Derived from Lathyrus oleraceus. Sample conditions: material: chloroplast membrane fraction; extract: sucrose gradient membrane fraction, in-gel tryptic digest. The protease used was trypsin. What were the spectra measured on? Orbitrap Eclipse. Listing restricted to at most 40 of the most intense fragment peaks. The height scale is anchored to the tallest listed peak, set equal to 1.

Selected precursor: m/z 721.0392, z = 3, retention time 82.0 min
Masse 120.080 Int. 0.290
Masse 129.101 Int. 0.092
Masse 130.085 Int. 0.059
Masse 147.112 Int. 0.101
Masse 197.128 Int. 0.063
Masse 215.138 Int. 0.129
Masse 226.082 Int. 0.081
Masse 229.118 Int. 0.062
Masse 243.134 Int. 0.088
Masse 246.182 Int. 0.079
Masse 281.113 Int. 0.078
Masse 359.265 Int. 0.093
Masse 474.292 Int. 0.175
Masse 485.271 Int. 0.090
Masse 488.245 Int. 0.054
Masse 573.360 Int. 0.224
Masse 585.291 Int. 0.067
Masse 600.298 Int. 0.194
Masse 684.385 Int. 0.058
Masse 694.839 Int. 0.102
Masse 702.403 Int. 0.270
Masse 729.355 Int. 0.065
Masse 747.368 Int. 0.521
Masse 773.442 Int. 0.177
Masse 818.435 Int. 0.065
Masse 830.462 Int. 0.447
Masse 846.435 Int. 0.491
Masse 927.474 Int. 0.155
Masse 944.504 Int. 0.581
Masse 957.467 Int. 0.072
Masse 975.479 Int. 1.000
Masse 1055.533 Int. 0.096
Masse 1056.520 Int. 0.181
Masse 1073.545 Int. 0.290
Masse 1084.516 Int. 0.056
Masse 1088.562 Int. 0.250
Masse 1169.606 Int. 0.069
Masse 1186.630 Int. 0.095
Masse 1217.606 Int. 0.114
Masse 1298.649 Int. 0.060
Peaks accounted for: 120.080 is immonium F | 129.101 is y1-H2O | 130.085 is y1-NH3 | 147.112 is y1 | 215.138 is internal EL-CO | 229.118 is internal VE | 243.134 is internal EL | 246.182 is y2 | 359.265 is y3 | 474.292 is y4 | 485.271 is b4 | 488.245 is b8^2+ | 573.360 is y5 | 600.298 is b5 | 694.839 is b12^2+ | 702.403 is y6 | 729.355 is b6-H2O | 747.368 is b6 | 773.442 is y7 | 818.435 is a7 | 830.462 is y8 | 846.435 is b7 | 927.474 is y9-NH3 | 944.504 is y9 | 957.467 is b8-H2O | 975.479 is b8 | 1055.533 is y10-H2O | 1056.520 is y10-NH3 | 1073.545 is y10 | 1088.562 is b9 | 1169.606 is y11-NH3 | 1186.630 is y11 | 1217.606 is b10 | 1298.649 is y12-NH3
Putative peptide: KEQVDFVELENGAEVDLVK
Confidence: near certain
Competing matches: none
Modifications: none
Chemical formula: C95H153N23O34
Theoretical neutral mass: 2160.0950 Da
Error: +0.3 ppm
Matched intensity: 94%
Bond coverage: 15 of 18
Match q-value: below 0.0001
Protein's organism: Pisum sativum
Observed mass: 2160.096 Da
Order not shown by the fragments: K1-V4